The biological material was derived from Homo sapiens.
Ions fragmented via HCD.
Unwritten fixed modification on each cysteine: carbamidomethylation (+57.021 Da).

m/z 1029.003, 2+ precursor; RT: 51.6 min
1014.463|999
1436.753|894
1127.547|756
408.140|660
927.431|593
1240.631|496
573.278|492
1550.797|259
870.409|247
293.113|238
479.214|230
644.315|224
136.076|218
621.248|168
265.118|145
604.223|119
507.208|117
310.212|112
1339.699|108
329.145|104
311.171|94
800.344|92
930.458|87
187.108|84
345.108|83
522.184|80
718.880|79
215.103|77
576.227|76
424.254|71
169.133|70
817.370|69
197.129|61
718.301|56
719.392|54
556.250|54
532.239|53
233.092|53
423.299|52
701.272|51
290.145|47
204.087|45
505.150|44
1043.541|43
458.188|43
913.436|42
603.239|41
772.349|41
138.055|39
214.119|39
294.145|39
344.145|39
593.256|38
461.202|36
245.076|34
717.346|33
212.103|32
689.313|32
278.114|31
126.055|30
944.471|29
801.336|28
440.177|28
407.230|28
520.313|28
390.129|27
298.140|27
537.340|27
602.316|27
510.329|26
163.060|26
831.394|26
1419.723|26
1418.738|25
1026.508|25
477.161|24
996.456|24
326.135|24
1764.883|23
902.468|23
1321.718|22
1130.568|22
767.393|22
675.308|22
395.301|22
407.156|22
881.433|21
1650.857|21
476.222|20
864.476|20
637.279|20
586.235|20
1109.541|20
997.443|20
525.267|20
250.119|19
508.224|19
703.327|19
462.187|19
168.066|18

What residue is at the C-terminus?
Aspartate, D.

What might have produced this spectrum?
YEDVNPVLLSGPEAPWRD, probability 99%

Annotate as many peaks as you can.
- 1014.46: y9
- 1436.75: y13
- 1127.55: y10
- 408.14: b3
- 927.43: y8
- 1240.63: y11
- 573.28: y4
- 1550.80: y14
- 870.41: y7
- 293.11: b2
- 479.21: a4
- 644.32: y5
- 136.08: imm(Y)
- 621.25: b5
- 265.12: a2
- 604.22: b5-NH3
- 507.21: b4
- 310.21: int PVL
- 1339.70: y12
- 329.15: int DVN
- 311.17: int VNP
- 800.34: b7-NH3
- 930.46: b8
- 187.11: int DV-CO
- 718.88: y13 2+
- 215.10: int DV
- 424.25: int NPVL
- 169.13: int PV-CO
- 817.37: b7
- 197.13: int PV
- 718.30: b6
- 556.25: y4-NH3
- 423.30: int PVLL
- 701.27: b6-NH3
- 290.15: y2
- 1043.54: b9
- 458.19: int EDVN
- 913.44: b8-NH3
- 603.24: b5-H2O
- 214.12: int VN
- 344.15: int EDV
- 593.26: a5
- 245.08: int ED
- 212.10: int NP
- 390.13: b3-H2O
- 298.14: int PEA
- 510.33: int PVLLS
- 1419.72: y13-NH3
- 1418.74: y13-H2O
- 1026.51: b9-NH3
- 996.46: y9-H2O
- 326.14: int EDV-H2O
- 1764.88: y16
- 1130.57: b10
- 767.39: y14-NH3 2+
- 476.22: y3
- 1109.54: y10-H2O
- 997.44: y9-NH3

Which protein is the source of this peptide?
Multiple inositol polyphosphate phosphatase 1 (MINPP1, Q9UNW1), residues 53 to 70.